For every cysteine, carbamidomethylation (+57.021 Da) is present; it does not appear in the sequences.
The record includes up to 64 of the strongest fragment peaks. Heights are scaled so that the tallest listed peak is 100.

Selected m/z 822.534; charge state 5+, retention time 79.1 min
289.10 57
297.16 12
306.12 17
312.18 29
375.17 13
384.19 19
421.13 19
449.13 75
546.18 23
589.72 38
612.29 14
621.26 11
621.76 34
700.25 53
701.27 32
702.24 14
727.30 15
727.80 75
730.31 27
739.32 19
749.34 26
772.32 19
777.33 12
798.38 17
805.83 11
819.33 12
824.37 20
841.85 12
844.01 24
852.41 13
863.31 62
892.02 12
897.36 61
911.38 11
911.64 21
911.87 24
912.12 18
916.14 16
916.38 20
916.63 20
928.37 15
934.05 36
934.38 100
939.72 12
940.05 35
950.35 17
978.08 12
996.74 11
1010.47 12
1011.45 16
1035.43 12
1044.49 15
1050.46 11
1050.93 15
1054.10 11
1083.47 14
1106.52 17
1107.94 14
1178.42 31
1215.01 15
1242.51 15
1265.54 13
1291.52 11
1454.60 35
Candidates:
1. CGACPPGYSGNGIQCTDVDECKEVPDACFN[Deamidated]HNGEHR 0.99
Molecular formula: C165H246N52O62S5 | Calculated monoisotopic mass: 4107.6299 Da | Explained intensity: 53% | Cleavages seen: 21 of 35 | From protein: Thrombospondin-1 (THBS1, P07996) | Taxon: Homo sapiens | Order not fixed by the main ion series: C1-A3, P6-G7, G10-N11, D17-V18, D19-K22, P25-D26, A27-C28, F29-N30, N32-E34, H35-R36
Peaks accounted for:
y(12)++ 727.80
b(4)+ 449.13
b(8)+ 863.31
y(22)+++ 897.36
b(3)+ 289.10
b(7)+ 700.25
y(23)+++ 940.05
y(12)+ 1454.60
y(10)++ 621.76
b(12)+ 1178.42
y(2)+ 312.18
y(6)+ 749.34
y(21)+++ 844.01
b(5)+ 546.18
a(4)+ 421.13
b(9)+ 950.35
y(8)+ 1011.45
y(20)++ 1215.01
y(10)+ 1242.51
y(5)+ 612.29
y(18)++ 1107.94
y(21)++ 1265.54
y(6)++ 375.17
y(13)++ 777.33
y(14)++ 841.85
y(25)+++ 996.74
b(13)+ 1291.52

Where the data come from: Sample from Homo sapiens. Sample details: material: peripheral blood mononuclear cell nuclear extract; treatment: none (nuclear proteome); extract: nuclear extract, FASP digest; method: label-free, SAX fractionation; fraction: SAX pH 4. The peptides come from proteins digested with trypsin. These are HCD spectra.